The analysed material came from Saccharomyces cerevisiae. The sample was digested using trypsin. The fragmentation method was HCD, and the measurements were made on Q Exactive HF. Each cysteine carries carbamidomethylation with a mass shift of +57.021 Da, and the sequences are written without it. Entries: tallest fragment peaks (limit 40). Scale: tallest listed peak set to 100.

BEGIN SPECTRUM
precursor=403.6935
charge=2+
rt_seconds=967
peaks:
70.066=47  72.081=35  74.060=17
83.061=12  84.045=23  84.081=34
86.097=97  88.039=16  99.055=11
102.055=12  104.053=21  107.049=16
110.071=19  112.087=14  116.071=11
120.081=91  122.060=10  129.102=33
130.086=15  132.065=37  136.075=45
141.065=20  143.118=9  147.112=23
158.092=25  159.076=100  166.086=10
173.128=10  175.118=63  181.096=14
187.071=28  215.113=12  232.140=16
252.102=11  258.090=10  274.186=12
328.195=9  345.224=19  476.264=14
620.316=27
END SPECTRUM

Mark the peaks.
86.097 = imm(L/I) | 88.039 = a1 | 104.053 = imm(M) | 112.087 = imm(R-NH3) | 158.092 = y1-NH3 | 159.076 = a2 | 175.118 = y1 | 187.071 = b2 | 215.113 = y2-NH3 | 232.140 = y2 | 328.195 = y3-NH3 | 345.224 = y3 | 476.264 = y4 | 620.316 = y6

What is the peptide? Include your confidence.
DAGSMLGR
Estimated probability: 0.99
Other possibilities: -